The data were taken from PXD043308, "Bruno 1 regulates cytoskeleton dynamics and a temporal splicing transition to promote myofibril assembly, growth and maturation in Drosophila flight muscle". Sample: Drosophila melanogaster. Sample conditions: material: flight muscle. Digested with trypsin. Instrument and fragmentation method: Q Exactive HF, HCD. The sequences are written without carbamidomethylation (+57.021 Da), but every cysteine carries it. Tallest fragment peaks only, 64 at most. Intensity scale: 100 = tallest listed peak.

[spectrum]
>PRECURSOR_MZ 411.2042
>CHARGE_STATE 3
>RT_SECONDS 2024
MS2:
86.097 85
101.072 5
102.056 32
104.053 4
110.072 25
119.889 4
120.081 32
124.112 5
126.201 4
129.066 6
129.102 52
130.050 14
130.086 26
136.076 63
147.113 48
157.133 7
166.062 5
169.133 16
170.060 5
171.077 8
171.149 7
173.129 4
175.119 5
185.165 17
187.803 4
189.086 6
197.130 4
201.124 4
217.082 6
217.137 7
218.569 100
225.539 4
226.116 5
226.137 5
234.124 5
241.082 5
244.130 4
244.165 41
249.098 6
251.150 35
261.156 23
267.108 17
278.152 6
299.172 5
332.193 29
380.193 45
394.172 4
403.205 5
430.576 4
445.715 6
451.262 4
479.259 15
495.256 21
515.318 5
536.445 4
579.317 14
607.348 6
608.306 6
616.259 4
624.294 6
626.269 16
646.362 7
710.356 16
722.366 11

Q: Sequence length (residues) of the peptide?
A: 10 residues.

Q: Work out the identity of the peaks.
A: 147.113: y1 +K | 261.156: y2 +N | 332.193: y3 +A | 495.256: y4 +Y | 624.294: y5 +E | 251.150: b2 +LH | 380.193: b3 +E | 479.259: b4 +V | 608.306: b5 +E | 129.102: y1-18 | 130.086: y1-17 | 244.130: y2-17 | 249.098: int(HE-18) | 267.108: int(HE) | 86.097: immonium L/I | 102.056: immonium E | 110.072: immonium H | 136.076: immonium Y

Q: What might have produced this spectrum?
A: LHEVEEYANK
Estimated probability: 99%
Not ruled out: none

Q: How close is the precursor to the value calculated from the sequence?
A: A theoretical m/z of 411.2033 puts the error at +2.2 ppm.

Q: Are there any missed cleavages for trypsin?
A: None present.

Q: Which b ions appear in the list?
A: b2, b3, b4 and b5.

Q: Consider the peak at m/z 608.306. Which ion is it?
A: m/z 608.306 represents b5, namely the first 5 residues (LHEVE), charge 1+.